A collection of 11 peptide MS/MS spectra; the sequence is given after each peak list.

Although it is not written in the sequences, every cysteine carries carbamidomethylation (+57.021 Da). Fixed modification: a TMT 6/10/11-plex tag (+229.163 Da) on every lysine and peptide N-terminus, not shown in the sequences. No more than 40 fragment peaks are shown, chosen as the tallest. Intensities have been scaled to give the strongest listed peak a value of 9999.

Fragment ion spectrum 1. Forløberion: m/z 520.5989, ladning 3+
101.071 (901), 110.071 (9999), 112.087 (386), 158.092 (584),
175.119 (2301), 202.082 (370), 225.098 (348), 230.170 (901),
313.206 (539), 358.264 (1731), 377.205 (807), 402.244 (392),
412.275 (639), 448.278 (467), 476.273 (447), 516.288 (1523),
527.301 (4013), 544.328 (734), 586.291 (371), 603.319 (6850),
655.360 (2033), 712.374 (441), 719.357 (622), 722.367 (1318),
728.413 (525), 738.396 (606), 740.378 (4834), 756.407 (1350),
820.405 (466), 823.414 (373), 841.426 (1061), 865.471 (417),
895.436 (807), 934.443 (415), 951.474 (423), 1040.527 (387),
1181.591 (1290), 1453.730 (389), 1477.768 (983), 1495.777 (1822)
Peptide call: M[Oxidation]VDQTHSNNLR
How sure: 0.99
Labelled peaks:
- imm(Q), 101.07
- imm(H), 110.07
- imm(R-NH3), 112.09
- y1-NH3, 158.09
- y1, 175.12
- int(SN), 202.08
- int(HS), 225.10
- cleaved tag, 230.17
- b1, 377.21
- y3, 402.24
- b2-CH4SO, 412.28
- a2, 448.28
- b2, 476.27
- y4, 516.29
- b3-CH4SO, 527.30
- y5-NH3, 586.29
- y5, 603.32
- b4-CH4SO, 655.36
- b4, 719.36
- y6-H2O, 722.37
- y6, 740.38
- b5-CH4SO, 756.41
- b5, 820.41
- y7-H2O, 823.41
- y7, 841.43
- y8-H2O, 951.47

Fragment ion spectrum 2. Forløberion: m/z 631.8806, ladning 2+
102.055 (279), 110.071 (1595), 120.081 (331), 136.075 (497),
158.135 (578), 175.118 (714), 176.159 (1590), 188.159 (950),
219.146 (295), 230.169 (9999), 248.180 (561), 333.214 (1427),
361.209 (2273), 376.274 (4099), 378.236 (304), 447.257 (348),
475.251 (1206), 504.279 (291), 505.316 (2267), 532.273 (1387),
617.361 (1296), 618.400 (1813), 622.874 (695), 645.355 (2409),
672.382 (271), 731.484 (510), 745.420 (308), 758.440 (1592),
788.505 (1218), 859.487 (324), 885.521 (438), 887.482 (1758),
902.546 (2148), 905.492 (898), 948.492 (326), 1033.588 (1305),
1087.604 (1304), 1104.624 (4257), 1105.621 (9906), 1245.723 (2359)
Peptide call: MNGLLEK
How sure: 0.99
Labelled peaks:
- imm(E), 102.06
- cleaved tag, 230.17
- a1, 333.21
- b1, 361.21
- y1, 376.27
- a2, 447.26
- b2, 475.25
- a3, 504.28
- y2, 505.32
- b3, 532.27
- a4, 617.36
- y3, 618.40
- parent-H2O^2+, 622.87
- b4, 645.36
- y4, 731.48
- b5, 758.44
- y5, 788.51
- a6, 859.49
- y6-NH3, 885.52
- b6, 887.48
- y6, 902.55

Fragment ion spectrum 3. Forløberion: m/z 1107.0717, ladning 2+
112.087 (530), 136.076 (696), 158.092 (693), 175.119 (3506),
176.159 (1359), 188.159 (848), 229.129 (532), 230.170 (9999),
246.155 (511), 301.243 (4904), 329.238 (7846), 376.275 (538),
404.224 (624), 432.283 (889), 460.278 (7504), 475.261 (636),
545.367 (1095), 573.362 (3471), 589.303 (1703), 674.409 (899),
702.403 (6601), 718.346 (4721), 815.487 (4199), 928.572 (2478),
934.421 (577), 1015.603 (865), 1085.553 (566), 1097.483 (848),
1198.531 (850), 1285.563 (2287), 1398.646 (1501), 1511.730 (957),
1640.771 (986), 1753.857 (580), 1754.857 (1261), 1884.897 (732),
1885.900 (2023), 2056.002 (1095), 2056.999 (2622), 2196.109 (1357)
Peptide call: VMIELLSTYTDENASAAR
How sure: 0.99
Labelled peaks:
- imm(R-NH3), 112.09
- imm(Y), 136.08
- y1-NH3, 158.09
- y1, 175.12
- y2-NH3, 229.13
- cleaved tag, 230.17
- y2, 246.16
- a1, 301.24
- b1, 329.24
- y4, 404.22
- a2, 432.28
- b2, 460.28
- y5, 475.26
- a3, 545.37
- b3, 573.36
- y6, 589.30
- a4, 674.41
- b4, 702.40
- y7, 718.35
- b5, 815.49
- b6, 928.57
- y9, 934.42
- b7, 1015.60
- y10, 1097.48
- y11, 1198.53
- y12, 1285.56
- y13, 1398.65
- y14, 1511.73
- y15, 1640.77
- y16, 1753.86
- y17, 1884.90

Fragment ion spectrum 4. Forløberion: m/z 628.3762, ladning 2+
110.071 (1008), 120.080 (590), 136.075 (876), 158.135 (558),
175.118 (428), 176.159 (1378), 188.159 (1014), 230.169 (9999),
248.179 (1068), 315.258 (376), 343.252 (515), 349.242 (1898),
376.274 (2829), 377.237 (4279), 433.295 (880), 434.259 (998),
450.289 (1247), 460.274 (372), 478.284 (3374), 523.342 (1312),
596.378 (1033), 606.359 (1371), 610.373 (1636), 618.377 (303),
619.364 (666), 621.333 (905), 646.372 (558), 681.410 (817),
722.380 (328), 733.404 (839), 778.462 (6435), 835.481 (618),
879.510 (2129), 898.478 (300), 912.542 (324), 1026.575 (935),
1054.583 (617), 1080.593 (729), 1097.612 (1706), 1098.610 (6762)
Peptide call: FTPASFK
How sure: 0.99
Labelled peaks:
- imm(F), 120.08
- cleaved tag, 230.17
- a1, 349.24
- y1, 376.27
- b1, 377.24
- a2, 450.29
- b2-H2O, 460.27
- b2, 478.28
- y2, 523.34
- y3, 610.37
- a4, 618.38
- parent-H2O^2+, 619.36
- b4, 646.37
- y4, 681.41
- b5, 733.40
- y5, 778.46
- y6, 879.51

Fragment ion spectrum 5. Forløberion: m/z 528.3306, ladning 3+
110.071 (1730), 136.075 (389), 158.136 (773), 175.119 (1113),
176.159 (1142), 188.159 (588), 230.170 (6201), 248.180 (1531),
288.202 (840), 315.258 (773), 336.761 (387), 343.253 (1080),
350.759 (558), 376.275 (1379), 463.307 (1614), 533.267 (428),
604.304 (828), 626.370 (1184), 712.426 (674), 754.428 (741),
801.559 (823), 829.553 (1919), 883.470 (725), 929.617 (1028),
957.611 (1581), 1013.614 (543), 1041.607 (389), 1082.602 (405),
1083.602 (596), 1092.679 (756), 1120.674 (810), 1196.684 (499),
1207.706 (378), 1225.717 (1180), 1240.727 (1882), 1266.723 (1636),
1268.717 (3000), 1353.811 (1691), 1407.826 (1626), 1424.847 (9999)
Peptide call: IKEQYSK
How sure: 0.99
Labelled peaks:
- imm(Y), 136.08
- cleaved tag, 230.17
- a1, 315.26
- b1, 343.25
- b2^2+, 350.76
- y1, 376.28
- y2, 463.31
- y3, 626.37
- y4, 754.43
- a3, 801.56
- b3, 829.55
- y5, 883.47
- a4, 929.62
- b4, 957.61
- a5, 1092.68
- b5, 1120.67
- b6, 1207.71
- y6, 1240.73

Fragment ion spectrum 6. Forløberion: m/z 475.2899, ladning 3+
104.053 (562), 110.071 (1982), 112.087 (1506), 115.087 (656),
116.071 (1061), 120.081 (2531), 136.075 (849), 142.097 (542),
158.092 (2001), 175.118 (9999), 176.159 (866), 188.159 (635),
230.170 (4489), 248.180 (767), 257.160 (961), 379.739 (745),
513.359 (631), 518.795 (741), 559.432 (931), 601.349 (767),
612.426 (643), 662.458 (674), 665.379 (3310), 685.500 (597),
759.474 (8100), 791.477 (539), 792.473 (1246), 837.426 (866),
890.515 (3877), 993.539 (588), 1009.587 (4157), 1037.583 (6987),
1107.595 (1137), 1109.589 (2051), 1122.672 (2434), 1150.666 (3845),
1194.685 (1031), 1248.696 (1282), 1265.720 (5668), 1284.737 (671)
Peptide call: KGDMFLVR
How sure: 0.99
Labelled peaks:
- imm(M), 104.05
- imm(R-NH3), 112.09
- imm(F), 120.08
- y1-NH3, 158.09
- y1, 175.12
- cleaved tag, 230.17
- y2-NH3, 257.16
- a1, 559.43
- y5, 665.38
- b3, 759.47
- y7, 837.43
- b4, 890.52
- a5, 1009.59
- b5, 1037.58
- a6, 1122.67
- b6, 1150.67

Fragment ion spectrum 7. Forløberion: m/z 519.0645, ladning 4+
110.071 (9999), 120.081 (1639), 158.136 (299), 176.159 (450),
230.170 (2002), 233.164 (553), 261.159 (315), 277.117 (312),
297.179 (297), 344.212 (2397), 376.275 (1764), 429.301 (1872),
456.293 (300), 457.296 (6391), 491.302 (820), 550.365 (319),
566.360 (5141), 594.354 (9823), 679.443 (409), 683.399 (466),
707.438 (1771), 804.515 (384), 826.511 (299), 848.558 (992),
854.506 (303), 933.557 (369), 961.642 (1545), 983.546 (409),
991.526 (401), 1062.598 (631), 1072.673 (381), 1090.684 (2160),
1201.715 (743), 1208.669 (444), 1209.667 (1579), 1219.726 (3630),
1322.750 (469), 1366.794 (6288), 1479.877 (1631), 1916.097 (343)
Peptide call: NIHLFEELKDK
How sure: 0.99
Labelled peaks:
- imm(H), 110.07
- imm(F), 120.08
- cleaved tag, 230.17
- int(LF-CO), 233.16
- int(LF), 261.16
- int(FE), 277.12
- b1, 344.21
- y1, 376.28
- a2, 429.30
- b2, 457.30
- y2, 491.30
- a3, 566.36
- b3, 594.35
- a4, 679.44
- b4, 707.44
- a5, 826.51
- y3, 848.56
- b5, 854.51
- y4, 961.64
- b6, 983.55
- y5-H2O, 1072.67
- y5, 1090.68
- y6-H2O, 1201.72
- y6, 1219.73
- y7, 1366.79
- y8, 1479.88

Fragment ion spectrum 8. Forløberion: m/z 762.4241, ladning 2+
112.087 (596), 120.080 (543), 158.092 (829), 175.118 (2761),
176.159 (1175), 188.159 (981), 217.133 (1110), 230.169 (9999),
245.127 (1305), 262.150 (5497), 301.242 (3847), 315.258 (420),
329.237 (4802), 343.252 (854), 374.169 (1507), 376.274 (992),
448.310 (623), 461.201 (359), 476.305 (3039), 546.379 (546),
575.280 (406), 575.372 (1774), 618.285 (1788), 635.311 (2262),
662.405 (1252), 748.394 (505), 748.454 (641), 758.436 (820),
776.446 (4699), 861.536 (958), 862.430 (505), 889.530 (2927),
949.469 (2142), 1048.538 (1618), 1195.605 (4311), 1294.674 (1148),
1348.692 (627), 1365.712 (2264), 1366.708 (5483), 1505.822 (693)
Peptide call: VFVSNIPFESR
How sure: 0.99
Labelled peaks:
- imm(R-NH3), 112.09
- imm(F), 120.08
- y1-NH3, 158.09
- y1, 175.12
- cleaved tag, 230.17
- y2-NH3, 245.13
- y2, 262.15
- a1, 301.24
- b1, 329.24
- y3-NH3, 374.17
- a2, 448.31
- int(PFES), 461.20
- b2, 476.31
- b3, 575.37
- y5-NH3, 618.29
- y5, 635.31
- b4, 662.41
- y6, 748.39
- a5, 748.45
- b5-H2O, 758.44
- b5, 776.45
- a6, 861.54
- y7, 862.43
- b6, 889.53
- y8, 949.47
- y9, 1048.54
- y10, 1195.61

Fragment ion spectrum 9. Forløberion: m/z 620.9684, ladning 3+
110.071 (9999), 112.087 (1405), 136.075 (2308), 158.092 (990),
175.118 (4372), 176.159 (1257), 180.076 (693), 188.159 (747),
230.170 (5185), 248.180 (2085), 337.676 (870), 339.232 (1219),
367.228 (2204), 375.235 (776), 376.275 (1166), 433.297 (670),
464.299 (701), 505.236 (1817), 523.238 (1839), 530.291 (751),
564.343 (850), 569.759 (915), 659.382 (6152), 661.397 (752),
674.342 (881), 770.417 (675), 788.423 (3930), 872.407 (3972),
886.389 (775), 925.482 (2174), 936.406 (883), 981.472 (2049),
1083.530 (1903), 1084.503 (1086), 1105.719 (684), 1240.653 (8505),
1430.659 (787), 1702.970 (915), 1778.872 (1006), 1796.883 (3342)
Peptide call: HYSGM[Oxidation]DHEGQVSLR
How sure: 0.99
Labelled peaks:
- imm(H), 110.07
- imm(R-NH3), 112.09
- imm(Y), 136.08
- y1-NH3, 158.09
- y1, 175.12
- cleaved tag, 230.17
- b4^2+, 337.68
- a1, 339.23
- b1, 367.23
- y3, 375.24
- b2, 530.29
- y6, 659.38
- b4, 674.34
- y7-H2O, 770.42
- y7, 788.42
- b6-CH4SO, 872.41
- y8, 925.48
- b6, 936.41
- y13-CH4SO, 1430.66

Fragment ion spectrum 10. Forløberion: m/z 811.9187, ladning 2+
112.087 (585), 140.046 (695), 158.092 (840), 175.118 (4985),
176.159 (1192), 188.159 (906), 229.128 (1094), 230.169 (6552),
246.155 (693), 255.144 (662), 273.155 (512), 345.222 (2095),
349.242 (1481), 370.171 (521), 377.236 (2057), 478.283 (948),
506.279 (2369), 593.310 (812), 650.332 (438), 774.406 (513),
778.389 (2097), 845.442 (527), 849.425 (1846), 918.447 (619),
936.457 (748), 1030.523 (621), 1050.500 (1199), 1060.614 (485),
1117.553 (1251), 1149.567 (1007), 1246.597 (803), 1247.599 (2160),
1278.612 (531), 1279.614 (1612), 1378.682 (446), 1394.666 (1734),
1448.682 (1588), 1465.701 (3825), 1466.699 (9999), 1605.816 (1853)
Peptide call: FESGQASNVEVAR
How sure: 0.99
Labelled peaks:
- imm(R-NH3), 112.09
- y1-NH3, 158.09
- y1, 175.12
- y2-NH3, 229.13
- cleaved tag, 230.17
- y2, 246.16
- y3, 345.22
- a1, 349.24
- b1, 377.24
- a2, 478.28
- b2, 506.28
- b3, 593.31
- b4, 650.33
- y7, 774.41
- b5, 778.39
- y8, 845.44
- b6, 849.43
- b7-H2O, 918.45
- b7, 936.46
- y10, 1030.52
- b8, 1050.50
- y11, 1117.55
- b9, 1149.57
- y12, 1246.60
- b10, 1278.61

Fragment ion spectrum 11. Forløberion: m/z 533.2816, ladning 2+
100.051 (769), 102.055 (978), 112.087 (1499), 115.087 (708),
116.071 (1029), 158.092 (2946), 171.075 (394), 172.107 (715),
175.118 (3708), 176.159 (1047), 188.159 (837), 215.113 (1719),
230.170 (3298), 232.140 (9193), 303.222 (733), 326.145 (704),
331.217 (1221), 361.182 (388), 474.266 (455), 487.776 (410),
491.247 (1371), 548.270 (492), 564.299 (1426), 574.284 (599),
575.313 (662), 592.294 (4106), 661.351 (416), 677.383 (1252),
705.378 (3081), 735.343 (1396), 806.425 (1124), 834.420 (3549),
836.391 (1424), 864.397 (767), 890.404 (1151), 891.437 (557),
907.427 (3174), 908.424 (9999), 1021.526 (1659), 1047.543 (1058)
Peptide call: TCTLEGR
How sure: 0.99
Labelled peaks:
- imm(E), 102.06
- imm(R-NH3), 112.09
- y1-NH3, 158.09
- y1, 175.12
- y2-NH3, 215.11
- cleaved tag, 230.17
- y2, 232.14
- a1, 303.22
- b1, 331.22
- y3, 361.18
- y4, 474.27
- b2, 491.25
- a3, 564.30
- b3-H2O, 574.28
- y5, 575.31
- b3, 592.29
- a4, 677.38
- b4, 705.38
- y6, 735.34
- a5, 806.43
- b5, 834.42
- b6, 891.44

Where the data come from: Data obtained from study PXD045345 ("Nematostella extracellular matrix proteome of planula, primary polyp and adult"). The sample is from Nematostella vectensis. Proteins were proteolysed with trypsin. Run on Q Exactive.